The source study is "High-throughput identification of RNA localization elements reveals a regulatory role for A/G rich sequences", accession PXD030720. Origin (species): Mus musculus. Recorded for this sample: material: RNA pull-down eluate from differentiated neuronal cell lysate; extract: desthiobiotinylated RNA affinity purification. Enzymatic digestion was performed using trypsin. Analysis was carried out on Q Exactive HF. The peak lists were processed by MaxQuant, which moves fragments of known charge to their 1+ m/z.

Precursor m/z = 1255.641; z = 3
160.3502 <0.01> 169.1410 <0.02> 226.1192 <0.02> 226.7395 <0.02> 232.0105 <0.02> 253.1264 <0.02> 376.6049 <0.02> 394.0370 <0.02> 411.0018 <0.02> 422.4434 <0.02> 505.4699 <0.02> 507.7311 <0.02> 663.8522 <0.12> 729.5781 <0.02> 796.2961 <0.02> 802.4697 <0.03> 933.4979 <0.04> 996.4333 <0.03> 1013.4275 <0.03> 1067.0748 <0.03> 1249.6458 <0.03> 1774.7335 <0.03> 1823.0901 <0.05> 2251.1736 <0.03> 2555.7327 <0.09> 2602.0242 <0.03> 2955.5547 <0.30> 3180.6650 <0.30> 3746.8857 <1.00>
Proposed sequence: QPEETPQPQVEEQLPGLPAWALPAPTTRPGMATAR (confidence 0.60); alternatively anything else (confidence 0.40)
Measured neutral mass: 3763.901 Da
Marked peaks: 226.1192 b2+, 663.8522 y13++, 1249.6458 precursor-H2O+++, 2955.5547 y28+, 3180.6650 y30+